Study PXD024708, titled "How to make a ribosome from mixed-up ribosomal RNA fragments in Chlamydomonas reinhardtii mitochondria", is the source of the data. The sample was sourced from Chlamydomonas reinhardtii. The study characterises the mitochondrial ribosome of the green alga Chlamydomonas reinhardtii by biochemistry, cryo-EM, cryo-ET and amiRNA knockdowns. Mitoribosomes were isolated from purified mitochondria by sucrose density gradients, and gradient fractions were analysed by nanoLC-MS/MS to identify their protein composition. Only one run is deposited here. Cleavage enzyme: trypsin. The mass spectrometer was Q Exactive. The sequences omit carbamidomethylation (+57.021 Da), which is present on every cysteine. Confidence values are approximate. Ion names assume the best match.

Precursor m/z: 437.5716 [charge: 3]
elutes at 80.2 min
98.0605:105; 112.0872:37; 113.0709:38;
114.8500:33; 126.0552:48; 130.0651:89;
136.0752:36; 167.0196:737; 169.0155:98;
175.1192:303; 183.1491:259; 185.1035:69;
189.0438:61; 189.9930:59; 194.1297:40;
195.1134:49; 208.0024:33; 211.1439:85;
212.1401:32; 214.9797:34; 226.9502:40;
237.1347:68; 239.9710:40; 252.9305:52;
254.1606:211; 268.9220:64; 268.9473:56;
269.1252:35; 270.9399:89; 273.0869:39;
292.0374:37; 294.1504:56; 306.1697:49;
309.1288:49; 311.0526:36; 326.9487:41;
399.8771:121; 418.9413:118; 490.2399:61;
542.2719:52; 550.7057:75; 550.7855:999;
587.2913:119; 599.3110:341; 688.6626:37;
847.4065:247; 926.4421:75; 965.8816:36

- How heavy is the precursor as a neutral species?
  Taking the proton mass 1.00728 off the m/z and then multiplying by 3 gives 1309.693 Da.

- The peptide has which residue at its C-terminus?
  Arginine (R)

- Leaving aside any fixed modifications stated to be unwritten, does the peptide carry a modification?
  No, nothing to report.

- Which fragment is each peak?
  {"y8(2+)": 550.79, "y9(2+)": 599.31, "y1": 175.12, "a2": 183.15, "y6": 847.41, "int(PR)": 254.16, "y9(3+)": 399.88, "y4": 587.29, "b2": 211.14, "y3": 490.24, "y4(2+)": 294.15, "y8-NH3(2+)": 542.27, "int(PP)": 195.11, "imm. R-NH3": 112.09, "imm. Y": 136.08}

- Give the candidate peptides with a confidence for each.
  LPPRPYPWER (firm)